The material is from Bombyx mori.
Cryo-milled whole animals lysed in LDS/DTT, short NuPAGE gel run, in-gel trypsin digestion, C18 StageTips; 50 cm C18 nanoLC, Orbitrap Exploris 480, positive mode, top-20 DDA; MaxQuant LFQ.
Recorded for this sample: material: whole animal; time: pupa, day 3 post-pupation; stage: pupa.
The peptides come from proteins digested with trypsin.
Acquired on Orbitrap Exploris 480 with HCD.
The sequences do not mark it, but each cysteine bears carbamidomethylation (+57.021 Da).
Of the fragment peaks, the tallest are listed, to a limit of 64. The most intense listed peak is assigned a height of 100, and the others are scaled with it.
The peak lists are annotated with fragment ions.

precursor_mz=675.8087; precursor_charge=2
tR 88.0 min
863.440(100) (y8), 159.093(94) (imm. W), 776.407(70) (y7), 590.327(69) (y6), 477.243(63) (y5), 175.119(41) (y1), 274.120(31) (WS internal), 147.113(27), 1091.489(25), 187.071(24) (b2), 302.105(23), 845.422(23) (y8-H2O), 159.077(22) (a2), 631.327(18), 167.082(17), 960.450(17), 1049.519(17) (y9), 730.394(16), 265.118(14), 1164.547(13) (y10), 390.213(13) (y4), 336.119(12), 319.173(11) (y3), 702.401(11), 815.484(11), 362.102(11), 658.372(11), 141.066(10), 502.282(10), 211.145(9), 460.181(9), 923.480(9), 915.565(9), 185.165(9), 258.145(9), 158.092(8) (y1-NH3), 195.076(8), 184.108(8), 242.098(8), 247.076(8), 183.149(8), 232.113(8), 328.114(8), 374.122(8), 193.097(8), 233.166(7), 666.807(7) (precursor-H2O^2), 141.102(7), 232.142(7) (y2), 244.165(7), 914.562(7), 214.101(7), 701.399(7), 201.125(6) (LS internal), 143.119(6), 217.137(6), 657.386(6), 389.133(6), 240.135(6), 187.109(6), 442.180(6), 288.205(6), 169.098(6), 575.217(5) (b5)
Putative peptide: GEDWSWLSASGR 0.99
Modifications: none
Formula: C59H83N17O20
Theoretical neutral mass: 1349.6000 Da
Error: +2.1 ppm
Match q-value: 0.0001
Taxon: Bombyx mori